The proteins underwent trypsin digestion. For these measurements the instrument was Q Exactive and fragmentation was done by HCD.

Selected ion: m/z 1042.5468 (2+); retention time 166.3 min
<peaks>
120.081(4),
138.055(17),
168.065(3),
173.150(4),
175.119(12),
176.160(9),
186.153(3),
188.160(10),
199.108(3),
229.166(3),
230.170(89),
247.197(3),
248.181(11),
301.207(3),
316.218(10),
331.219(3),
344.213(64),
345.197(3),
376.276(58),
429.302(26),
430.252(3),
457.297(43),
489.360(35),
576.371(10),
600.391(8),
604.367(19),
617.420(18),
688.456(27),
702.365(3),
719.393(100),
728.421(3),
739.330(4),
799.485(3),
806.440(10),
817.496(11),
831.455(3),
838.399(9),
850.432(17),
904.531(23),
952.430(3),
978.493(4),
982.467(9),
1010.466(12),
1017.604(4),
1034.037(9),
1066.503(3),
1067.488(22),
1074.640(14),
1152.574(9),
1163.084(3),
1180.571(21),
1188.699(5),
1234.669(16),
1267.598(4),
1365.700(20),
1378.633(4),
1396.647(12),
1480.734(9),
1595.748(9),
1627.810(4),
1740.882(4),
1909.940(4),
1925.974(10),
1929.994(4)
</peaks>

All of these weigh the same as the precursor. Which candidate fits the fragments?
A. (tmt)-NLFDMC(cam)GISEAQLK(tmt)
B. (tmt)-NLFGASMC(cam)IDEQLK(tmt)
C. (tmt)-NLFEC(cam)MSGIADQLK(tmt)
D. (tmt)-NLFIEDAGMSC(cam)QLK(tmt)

Answer: A

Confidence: high
Annotation: 120.08: immonium F | 230.17: tag ion | 316.22: a_1 | 344.21: b_1 | 376.28: y_1 | 429.30: a_2 | 457.30: b_2 | 489.36: y_2 | 576.37: a_3 | 600.39: y_3-NH3 | 604.37: b_3 | 617.42: y_3 | 688.46: y_4 | 702.37: b_4-NH3 | 719.39: b_4 | 799.49: y_5-H2O | 817.50: y_5 | 850.43: b_5 | 904.53: y_6 | 982.47: a_6 | 1010.47: b_6 | 1034.04: p-NH3^2+ | 1067.49: b_7 | 1074.64: y_8 | 1152.57: a_8 | 1180.57: b_8 | 1234.67: y_9 | 1267.60: b_9 | 1365.70: y_10 | 1378.63: b_10-H2O | 1396.65: b_10 | 1480.73: y_11 | 1595.75: b_12 | 1627.81: y_12 | 1740.88: y_13